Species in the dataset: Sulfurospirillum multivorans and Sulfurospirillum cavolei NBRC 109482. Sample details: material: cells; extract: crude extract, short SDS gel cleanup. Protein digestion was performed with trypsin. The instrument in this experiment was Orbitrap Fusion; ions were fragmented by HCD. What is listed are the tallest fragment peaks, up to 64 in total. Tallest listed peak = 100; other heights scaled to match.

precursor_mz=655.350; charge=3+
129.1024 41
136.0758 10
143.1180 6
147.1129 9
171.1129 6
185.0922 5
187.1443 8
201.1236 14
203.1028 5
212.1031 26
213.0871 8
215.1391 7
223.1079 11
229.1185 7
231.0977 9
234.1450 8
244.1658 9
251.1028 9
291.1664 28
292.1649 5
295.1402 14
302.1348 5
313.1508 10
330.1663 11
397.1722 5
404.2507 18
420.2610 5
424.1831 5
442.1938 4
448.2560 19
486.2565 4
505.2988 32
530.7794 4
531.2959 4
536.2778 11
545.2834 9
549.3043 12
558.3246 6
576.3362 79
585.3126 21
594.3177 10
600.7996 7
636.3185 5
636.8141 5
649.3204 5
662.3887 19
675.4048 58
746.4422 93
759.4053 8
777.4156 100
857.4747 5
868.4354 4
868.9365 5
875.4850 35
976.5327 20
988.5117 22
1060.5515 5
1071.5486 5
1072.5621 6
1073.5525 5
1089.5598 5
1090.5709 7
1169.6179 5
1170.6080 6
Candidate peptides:
1. KYGVTLDPNTEAVATLGSK | confident
Chemical formula: C86H142N22O30
Matched intensity: 93%
Bond coverage: 16 of 18
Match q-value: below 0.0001
What each peak is: {"y1": 147.11, "y2": 234.15, "y3": 291.17, "y4": 404.25, "y5": 505.30, "y6": 576.34, "y7": 675.40, "y8": 746.44, "y9": 875.49, "y10": 976.53, "y11": 1090.57, "y12 2+": 594.32, "b2": 292.16, "b4": 448.26, "b5": 549.30, "b6": 662.39, "b7": 777.42, "b9": 988.51, "b10": 1089.56, "b10 2+": 545.28, "y1-H2O": 129.10, "y6-H2O": 558.32, "y9-H2O": 857.47, "y11-H2O": 1072.56, "y11-NH3": 1073.55, "y12-H2O": 1169.62, "y12-NH3": 1170.61, "y12-H2O 2+": 585.31, "b5-H2O": 531.30, "b7-H2O": 759.41, "b10-H2O": 1071.55, "b10-H2O 2+": 536.28, "b11-H2O 2+": 600.80, "b12-H2O 2+": 636.32, "b12-NH3 2+": 636.81, "a4": 420.26, "internal AV-CO": 143.12, "internal AV": 171.11, "internal DP-CO": 185.09, "internal TL-CO": 187.14, "internal VT": 201.12, "internal TE-CO": 203.10, "internal PN": 212.10, "internal DP": 213.09, "internal TL": 215.14, "internal LD": 229.12, "internal TE": 231.10, "internal PNT-H2O": 295.14, "internal TEA": 302.13, "internal PNT": 313.15, "internal TLD": 330.17, "internal PNTE": 442.19, "imm(Y)": 136.08}